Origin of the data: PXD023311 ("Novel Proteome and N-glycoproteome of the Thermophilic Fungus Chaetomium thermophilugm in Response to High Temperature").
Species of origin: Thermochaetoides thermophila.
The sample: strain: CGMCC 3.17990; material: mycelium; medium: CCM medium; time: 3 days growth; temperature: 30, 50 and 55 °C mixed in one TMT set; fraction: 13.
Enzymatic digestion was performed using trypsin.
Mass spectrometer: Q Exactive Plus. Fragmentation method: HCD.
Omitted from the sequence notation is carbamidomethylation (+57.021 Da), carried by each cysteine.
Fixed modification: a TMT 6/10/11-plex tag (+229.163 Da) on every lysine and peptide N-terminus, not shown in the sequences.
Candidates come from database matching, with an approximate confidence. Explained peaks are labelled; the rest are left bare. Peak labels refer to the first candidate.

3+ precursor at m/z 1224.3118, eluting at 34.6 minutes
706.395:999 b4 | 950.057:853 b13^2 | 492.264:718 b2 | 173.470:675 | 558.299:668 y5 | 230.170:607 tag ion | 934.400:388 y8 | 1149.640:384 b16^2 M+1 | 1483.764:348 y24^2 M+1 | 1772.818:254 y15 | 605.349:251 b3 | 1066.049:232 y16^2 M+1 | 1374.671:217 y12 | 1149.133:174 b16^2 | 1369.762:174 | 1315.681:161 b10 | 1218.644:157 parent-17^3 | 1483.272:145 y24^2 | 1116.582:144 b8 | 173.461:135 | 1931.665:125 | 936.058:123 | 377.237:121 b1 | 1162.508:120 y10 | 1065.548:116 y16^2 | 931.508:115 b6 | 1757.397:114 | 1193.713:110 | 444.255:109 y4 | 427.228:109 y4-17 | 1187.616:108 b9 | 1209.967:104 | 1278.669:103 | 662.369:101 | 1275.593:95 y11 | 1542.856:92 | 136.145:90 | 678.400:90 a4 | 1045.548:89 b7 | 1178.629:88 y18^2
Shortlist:
* FDLTPQNAAQIIKPWDVILDCTDNPATR (99%)
Mods: only the fixed ones
Molecular formula: C158[13C]8H262N40[15N]2O49S
Calculated mass: 3669.9231 Da
Bond coverage: 17 of 27
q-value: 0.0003
Source protein: Adenylyltransferase and sulfurtransferase uba4 (uba4, G0SC54)
Protein positions: 112-139
Protein's organism: Chaetomium thermophilum
Residues whose order the peaks leave open: P5-Q6, P14-D16, L19-D20, C21-D23, P25-R28